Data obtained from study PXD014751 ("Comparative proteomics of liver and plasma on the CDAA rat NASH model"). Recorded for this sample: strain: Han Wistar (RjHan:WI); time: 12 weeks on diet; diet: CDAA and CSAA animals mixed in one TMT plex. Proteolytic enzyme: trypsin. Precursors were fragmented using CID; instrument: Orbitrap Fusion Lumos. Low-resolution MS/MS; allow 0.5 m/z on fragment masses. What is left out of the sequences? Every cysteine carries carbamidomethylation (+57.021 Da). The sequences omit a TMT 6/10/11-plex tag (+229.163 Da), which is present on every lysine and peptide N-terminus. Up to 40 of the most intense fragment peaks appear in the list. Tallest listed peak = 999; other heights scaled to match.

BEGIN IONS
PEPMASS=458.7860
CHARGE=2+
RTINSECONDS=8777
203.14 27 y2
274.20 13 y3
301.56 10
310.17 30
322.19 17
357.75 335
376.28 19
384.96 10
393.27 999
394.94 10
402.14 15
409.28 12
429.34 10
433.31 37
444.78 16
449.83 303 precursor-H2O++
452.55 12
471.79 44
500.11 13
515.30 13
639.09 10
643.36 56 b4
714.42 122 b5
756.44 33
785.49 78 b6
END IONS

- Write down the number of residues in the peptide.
  7 residues long.

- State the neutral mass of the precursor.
  Computed: 915.557 Da. Method: (m/z − 1.00728) × 2.

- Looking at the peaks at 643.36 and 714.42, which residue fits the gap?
  Gap: 71.06 | Match: alanine (A) | Residue mass: 71.04

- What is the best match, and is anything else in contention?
  ATLQAAL
Conf.: 99%

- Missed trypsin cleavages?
  No.

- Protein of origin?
  Actin related protein 2/3 complex, subunit 4 (Arpc4, A0ABZ3NNN1), residues 14 to 20.